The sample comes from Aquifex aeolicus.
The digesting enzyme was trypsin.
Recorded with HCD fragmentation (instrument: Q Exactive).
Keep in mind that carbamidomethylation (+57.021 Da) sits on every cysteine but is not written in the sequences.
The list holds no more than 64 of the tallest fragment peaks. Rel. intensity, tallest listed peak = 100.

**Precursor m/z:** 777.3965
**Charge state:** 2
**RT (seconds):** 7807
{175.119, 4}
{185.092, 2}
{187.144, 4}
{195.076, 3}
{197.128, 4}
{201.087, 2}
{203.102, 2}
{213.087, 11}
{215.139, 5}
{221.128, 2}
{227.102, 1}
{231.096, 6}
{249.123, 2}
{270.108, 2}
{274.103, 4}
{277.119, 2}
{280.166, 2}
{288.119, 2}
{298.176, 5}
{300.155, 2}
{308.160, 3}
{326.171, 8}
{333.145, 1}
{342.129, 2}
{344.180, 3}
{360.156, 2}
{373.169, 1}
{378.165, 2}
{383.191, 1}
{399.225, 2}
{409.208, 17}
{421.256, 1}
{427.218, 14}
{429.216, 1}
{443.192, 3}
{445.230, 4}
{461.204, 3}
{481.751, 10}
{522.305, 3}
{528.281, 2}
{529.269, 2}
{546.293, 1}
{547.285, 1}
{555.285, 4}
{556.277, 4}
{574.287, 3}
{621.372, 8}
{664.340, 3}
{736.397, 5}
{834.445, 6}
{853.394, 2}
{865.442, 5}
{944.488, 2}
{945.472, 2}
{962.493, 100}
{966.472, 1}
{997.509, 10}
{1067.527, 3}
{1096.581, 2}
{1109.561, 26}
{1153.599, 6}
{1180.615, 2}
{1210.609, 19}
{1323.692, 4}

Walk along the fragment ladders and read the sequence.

The precursor's neutral mass is 1552.778 Da, given m/z 777.3965 and charge 2+.

Series: y; read from: C-terminus; start: water plus a proton (19.018):
y1 175.119: +156.101 = R
y3 421.256: +246.137 = possibly F + V (order not shown)
y4 522.305: +101.049 = T
y5 621.372: +99.067 = V
y6 736.397: +115.025 = D
y7 865.442: +129.045 = E
y8 962.493: +97.051 = P
y9 1109.561: +147.068 = F
y10 1210.609: +101.048 = T
y11 1323.692: +113.083 = L/I
Gap from the last y ion to MH+: 230.09 = possibly E + T, or M + V (order not shown)

b ladder, read from the N-terminal end, beginning with a proton (1.007):
b2 231.096: +230.089 = possibly E + T (order not shown)
b3 344.180: +113.084 = L/I
b4 445.230: +101.050 = T

Putting the steps together: (230.089 Da)LTFPEDVT(246.137 Da)R. This is not a full sequence. Leu and Ile weigh the same, so both are written L.

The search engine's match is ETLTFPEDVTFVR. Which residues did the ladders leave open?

ET accounts for the 230.089 gap (calc. 230.090).
FV accounts for the 246.137 gap (calc. 246.137).
Calculated mass 1552.777 Da; observed 1552.778 Da.

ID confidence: 99%
Assignments:
- y1, 175.119
- y3, 421.256
- y4, 522.305
- y5, 621.372
- y6, 736.397
- y7, 865.442
- y8, 962.493
- y8++, 481.751
- y9, 1109.561
- y9++, 555.285
- y10, 1210.609
- y11, 1323.692
- b2, 231.096
- b3, 344.180
- b4, 445.230
- y8-H2O, 944.488
- y8-NH3, 945.472
- b2-H2O, 213.087
- b3-H2O, 326.171
- b4-H2O, 427.218
- b5-H2O, 574.287
- a2, 203.102
- internal-TL-CO, 187.144
- internal-TL-H2O, 197.128
- internal-TL, 215.139
- internal-TF-CO, 221.128
- internal-PE, 227.102
- internal-TF, 249.123
- internal-PED, 342.129
Probably co-isolated: SGEVLTIDFSEDLK [z=2] - b3 274.103, b4 373.169, y7 853.394, y8 966.472, y9 1067.527, y10 1180.615